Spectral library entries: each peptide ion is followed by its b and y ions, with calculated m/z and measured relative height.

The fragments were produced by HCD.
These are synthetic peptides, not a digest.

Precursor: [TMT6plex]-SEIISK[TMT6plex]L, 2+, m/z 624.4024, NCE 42
mz:802.560; height:180; assignment:y5 | mz:759.445; height:160; assignment:b5 | mz:689.476; height:290; assignment:y4 | mz:672.413; height:410; assignment:b4 | mz:576.392; height:519; assignment:y3 |
mz:559.329; height:769; assignment:b3 | mz:489.360; height:220; assignment:y2 | mz:446.245; height:999; assignment:b2 | mz:317.202; height:360; assignment:b1 | mz:132.102; height:60; assignment:y1

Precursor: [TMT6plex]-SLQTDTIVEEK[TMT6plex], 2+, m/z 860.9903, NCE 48
mz:988.551; height:40; assignment:b7 | mz:947.561; height:30; assignment:y6 | mz:875.467; height:150; assignment:b6 | mz:774.419; height:470; assignment:b5 | mz:733.429; height:70; assignment:y4 |
mz:659.393; height:80; assignment:b4 | mz:634.361; height:120; assignment:y3 | mz:558.345; height:310; assignment:b3 | mz:505.318; height:120; assignment:y2 | mz:430.286; height:420; assignment:b2 |
mz:376.276; height:290; assignment:y1 | mz:317.202; height:999; assignment:b1

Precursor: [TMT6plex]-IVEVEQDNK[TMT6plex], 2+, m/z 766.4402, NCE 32
mz:1189.626; height:629; assignment:y8 | mz:1156.605; height:90; assignment:b8 | mz:1090.558; height:370; assignment:y7 | mz:1042.562; height:549; assignment:b7 | mz:961.515; height:330; assignment:y6 |
mz:927.535; height:150; assignment:b6 | mz:862.447; height:370; assignment:y5 | mz:799.476; height:340; assignment:b5 | mz:733.404; height:320; assignment:y4 | mz:670.434; height:310; assignment:b4 |
mz:605.346; height:210; assignment:y3 | mz:571.365; height:619; assignment:b3 | mz:490.319; height:999; assignment:y2 | mz:442.323; height:410; assignment:b2 | mz:376.276; height:270; assignment:y1 |
mz:343.254; height:839; assignment:b1

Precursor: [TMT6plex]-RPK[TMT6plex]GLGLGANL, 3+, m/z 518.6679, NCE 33
mz:711.951; height:999; assignment:b10^2 | mz:654.929; height:823; assignment:b9^2 | mz:619.411; height:617; assignment:b8^2 | mz:590.900; height:176; assignment:b7^2 | mz:534.358; height:118; assignment:b6^2 |
mz:505.847; height:59; assignment:b5^2 | mz:487.287; height:59; assignment:y5 | mz:420.795; height:29; assignment:b3^2 | mz:386.271; height:88; assignment:b1 | mz:246.145; height:294; assignment:y2 |
mz:193.639; height:88; assignment:b1^2 | mz:132.102; height:352; assignment:y1